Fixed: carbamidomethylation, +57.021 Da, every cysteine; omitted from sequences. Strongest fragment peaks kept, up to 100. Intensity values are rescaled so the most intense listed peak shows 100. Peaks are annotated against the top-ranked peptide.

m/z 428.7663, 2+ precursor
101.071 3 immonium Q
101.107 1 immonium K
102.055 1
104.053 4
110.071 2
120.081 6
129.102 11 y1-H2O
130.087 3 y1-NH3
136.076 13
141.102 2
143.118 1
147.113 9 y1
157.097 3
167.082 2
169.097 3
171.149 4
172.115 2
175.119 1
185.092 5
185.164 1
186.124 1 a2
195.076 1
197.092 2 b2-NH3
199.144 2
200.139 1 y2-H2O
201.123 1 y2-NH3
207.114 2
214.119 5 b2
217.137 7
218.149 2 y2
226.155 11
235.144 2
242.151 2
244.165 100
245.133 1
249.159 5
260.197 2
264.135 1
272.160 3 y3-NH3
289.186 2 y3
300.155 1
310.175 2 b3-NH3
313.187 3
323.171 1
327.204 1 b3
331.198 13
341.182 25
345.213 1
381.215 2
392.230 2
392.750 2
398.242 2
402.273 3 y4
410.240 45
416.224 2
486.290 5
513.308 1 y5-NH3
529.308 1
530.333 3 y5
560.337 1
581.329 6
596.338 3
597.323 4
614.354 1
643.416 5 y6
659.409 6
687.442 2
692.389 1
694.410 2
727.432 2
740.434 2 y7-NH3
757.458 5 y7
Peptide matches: {"VNIQLAAK": "90%"}
Mods: none | Molecular formula: C38H69N11O11 | Explained intensity: 17% | Cleavages seen: 7 of 7 | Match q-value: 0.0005

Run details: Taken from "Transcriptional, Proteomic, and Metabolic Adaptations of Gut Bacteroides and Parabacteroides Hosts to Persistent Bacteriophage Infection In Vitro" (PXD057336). The protein sample was treated with trypsin for digestion. Tandem mass spectra were obtained on Orbitrap Exploris 480 by means of HCD fragmentation.